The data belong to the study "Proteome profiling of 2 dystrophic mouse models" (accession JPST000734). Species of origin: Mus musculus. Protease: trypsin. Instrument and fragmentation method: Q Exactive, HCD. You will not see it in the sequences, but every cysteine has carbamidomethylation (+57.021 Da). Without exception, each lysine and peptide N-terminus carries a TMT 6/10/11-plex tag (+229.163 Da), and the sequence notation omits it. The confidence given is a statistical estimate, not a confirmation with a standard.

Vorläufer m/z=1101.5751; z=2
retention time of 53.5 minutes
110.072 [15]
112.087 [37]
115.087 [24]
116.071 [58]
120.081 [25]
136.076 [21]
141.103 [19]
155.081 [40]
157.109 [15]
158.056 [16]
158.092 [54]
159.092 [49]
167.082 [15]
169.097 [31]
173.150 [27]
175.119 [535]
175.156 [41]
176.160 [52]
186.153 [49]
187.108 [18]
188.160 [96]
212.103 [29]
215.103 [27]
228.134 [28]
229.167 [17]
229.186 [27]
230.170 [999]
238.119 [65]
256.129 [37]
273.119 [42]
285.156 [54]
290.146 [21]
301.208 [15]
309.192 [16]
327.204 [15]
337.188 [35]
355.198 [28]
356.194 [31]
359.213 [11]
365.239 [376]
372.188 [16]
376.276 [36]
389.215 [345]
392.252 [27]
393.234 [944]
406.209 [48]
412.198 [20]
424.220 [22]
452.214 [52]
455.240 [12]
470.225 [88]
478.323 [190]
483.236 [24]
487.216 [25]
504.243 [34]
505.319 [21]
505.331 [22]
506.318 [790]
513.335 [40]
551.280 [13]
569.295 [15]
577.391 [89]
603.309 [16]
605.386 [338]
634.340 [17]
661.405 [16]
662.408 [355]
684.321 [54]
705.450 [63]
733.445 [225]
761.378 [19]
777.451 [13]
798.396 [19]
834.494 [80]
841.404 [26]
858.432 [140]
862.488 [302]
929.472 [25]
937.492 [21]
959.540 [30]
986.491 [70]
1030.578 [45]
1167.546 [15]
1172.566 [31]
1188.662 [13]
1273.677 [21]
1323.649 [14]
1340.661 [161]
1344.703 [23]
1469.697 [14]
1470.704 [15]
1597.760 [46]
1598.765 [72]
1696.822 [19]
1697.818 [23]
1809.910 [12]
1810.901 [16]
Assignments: {"112.087": "immonium R-NH3", "136.076": "immonium Y", "141.103": "internal PA-CO", "155.081": "internal PG", "157.109": "y1-H2O", "158.092": "y1-NH3", "159.092": "immonium W", "169.097": "internal PA", "175.119": "y1", "187.108": "internal VD-CO", "215.103": "internal VD", "228.134": "internal VGA", "230.170": "cleaved tag", "238.119": "internal PGT-H2O", "256.129": "internal PGT", "273.119": "y2-NH3", "290.146": "y2", "355.198": "internal PGTV", "365.239": "a1", "372.188": "y3-NH3", "389.215": "y3", "393.234": "b1", "412.198": "internal PAWG", "470.225": "internal PGTVD", "478.323": "a2", "483.236": "internal PAWGA", "487.216": "y4-NH3", "504.243": "y4", "506.318": "b2", "569.295": "internal PGTVDV", "577.391": "a3", "603.309": "y5", "605.386": "b3", "662.408": "b4", "705.450": "a5", "733.445": "b5", "761.378": "y7", "834.494": "a6", "841.404": "y8-NH3", "858.432": "y8", "862.488": "b6", "929.472": "y9", "959.540": "b7", "986.491": "y10", "1030.578": "b8", "1172.566": "y11", "1273.677": "b10", "1340.661": "y13", "1469.697": "y14", "1470.704": "y14+i", "1597.760": "y16", "1598.765": "y16+i", "1696.822": "y17", "1697.818": "y17+i", "1809.910": "y18", "1810.901": "y18+i"}
Best candidate: YLVGAEPAWGAPGTVDVDR (near certain, 99%)
Modifications: only the fixed ones | Molecular formula: C97[13C]4H153N24[15N]O30 | Calculated monoisotopic mass: 2201.1320 Da | Mass error: +1.7 ppm | Matched intensity: 86% | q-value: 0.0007 | Organism: Mus musculus | Precursor neutral mass: 2201.136 Da